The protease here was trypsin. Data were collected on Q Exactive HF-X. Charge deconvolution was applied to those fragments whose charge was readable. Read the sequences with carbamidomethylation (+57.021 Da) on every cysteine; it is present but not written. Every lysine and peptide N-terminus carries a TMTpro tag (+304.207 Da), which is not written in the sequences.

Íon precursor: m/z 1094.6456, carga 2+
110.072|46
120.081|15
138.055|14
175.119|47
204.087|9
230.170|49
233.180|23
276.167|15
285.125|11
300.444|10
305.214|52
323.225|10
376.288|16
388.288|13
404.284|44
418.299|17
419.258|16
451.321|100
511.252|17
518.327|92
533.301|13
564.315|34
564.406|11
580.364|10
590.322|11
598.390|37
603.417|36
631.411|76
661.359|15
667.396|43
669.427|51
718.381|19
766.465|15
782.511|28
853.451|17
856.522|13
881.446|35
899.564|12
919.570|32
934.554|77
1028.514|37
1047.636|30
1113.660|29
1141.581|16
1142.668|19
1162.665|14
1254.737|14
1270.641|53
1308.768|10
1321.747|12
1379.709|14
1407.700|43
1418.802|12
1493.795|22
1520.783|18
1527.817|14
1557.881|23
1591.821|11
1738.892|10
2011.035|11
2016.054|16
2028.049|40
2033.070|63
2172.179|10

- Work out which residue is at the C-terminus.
  Lysine, written K.

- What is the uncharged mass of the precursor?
  2187.277 Da = 2 × (m/z − 1.00728).

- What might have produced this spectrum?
  VNLPGAAVDLPAVSEK 0.99

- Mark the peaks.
  cleaved tag	305.214
a1	376.288
b1	404.284
y1	451.321
PGAAVD internal	511.252
b2	518.327
y2	580.364
a3	603.417
b3	631.411
y3	667.396
y4	766.465
b6	856.522
y6	934.554
y7	1047.636
y8	1162.665
b10	1254.737
y13	1557.881

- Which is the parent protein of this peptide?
  Pyruvate kinase PKM (PKM, P14618), residues 209 to 224.

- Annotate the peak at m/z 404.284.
  m/z 404.284 is due to b1, that is, the first residue (V), charge 1+.

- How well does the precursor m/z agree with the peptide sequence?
  The expected m/z is 1094.6453, making the error +0.3 ppm.